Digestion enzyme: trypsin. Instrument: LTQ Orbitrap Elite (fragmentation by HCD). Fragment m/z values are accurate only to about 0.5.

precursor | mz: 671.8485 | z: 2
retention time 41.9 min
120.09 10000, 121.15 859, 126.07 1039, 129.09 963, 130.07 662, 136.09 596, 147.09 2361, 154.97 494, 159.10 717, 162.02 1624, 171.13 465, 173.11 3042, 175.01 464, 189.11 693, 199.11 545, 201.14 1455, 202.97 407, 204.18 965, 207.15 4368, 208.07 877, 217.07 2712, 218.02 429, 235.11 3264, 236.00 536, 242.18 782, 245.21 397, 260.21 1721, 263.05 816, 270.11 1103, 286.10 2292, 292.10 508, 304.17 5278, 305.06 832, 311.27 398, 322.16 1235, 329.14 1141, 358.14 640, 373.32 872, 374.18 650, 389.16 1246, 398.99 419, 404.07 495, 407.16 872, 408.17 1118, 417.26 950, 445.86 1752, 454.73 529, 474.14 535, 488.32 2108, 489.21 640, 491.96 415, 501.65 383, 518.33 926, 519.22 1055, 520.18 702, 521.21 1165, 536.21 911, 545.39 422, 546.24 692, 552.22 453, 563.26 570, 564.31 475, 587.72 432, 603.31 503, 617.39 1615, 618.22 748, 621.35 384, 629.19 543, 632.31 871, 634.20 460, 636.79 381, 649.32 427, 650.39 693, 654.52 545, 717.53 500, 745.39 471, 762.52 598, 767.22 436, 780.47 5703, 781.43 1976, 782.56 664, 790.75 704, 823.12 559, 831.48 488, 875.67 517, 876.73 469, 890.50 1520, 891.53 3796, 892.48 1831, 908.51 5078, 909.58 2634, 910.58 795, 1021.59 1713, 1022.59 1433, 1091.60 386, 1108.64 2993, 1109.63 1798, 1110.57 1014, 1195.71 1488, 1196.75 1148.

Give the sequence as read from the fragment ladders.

Given a precursor m/z of 671.8485 and a charge of 2+, the neutral mass equals 1341.682 Da.

The y series goes from the C-terminus, and its starting value is water plus a proton (19.018):
y1 147.09: +128.07 = K/Q
y2 260.21: +113.12 = L/I
y3 373.32: +113.11 = L/I
y4 488.32: +115.00 = D
y5 617.39: +129.07 = E
y6 780.47: +163.08 = Y
y7 908.51: +128.04 = K/Q
y8 1021.59: +113.08 = L/I
y9 1108.64: +87.05 = S
y10 1195.71: +87.07 = S
Delta mass, final y ion to intact peptide (MH+): 146.98 = F

b ions in order from the N-terminus, measured from a proton (1.007):
b 235.11: +234.10 = residues left unassigned
b 322.16: +87.05 = S
b 563.26: +241.10 = a gap consistent with K/Q + L/I

Spectrum assigned to FSSIQYEDILK (calc. 1341.682 Da). Caveat: nothing in these steps tells L from I or K from Q.

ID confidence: very strong
Explained peaks: y1-H2O (129.09) | imm Y (136.09) | y1 (147.09) | a2 (207.15) | b2-H2O (217.07) | b2 (235.11) | y2-H2O (242.18) | y2 (260.21) | b3-H2O (304.17) | b3 (322.16) | y3 (373.32) | b4-H2O (417.26) | y7(2+) (454.73) | y4 (488.32) | y4+i (489.21) | b5-H2O (545.39) | b5 (563.26) | y5 (617.39) | y5+i (618.22) | y6-H2O (762.52) | y6 (780.47) | y6+i (781.43) | y7-H2O (890.50) | y7 (908.51) | y7+i (909.58) | y8 (1021.59) | y9-NH3 (1091.60) | y9 (1108.64) | y9+i (1109.63) | y10 (1195.71) | y10+i (1196.75)